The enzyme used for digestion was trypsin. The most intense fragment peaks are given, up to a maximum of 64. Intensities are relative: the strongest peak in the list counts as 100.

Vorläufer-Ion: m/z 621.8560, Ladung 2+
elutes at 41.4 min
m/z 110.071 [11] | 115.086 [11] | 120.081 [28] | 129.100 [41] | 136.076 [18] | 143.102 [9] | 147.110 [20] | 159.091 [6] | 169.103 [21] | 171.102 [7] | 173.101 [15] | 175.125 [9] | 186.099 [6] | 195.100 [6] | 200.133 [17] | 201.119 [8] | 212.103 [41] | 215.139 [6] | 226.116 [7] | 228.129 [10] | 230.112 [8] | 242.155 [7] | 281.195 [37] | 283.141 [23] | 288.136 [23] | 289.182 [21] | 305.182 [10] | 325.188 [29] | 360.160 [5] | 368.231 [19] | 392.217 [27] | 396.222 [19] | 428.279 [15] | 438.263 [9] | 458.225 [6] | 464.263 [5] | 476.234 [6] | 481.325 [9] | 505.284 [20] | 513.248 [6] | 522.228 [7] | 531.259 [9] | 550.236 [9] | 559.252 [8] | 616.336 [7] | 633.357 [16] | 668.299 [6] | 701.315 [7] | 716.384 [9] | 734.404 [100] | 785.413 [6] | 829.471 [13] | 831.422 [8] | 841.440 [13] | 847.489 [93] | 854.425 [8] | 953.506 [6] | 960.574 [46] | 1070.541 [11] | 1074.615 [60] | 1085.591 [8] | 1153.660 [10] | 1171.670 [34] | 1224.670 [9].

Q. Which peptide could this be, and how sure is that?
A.
  APNLLTQLSGTK - 99%

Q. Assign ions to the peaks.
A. 147.110 y1, 212.103 internal PN, 215.139 internal LT, 230.112 internal TQ, 283.141 b3, 305.182 y3, 325.188 internal PNL, 368.231 a4, 392.217 y4, 396.222 b4, 616.336 y6-NH3, 633.357 y6, 734.404 y7, 829.471 y8-H2O, 847.489 y8, 960.574 y9, 1074.615 y10, 1153.660 y11-H2O, 1171.670 y11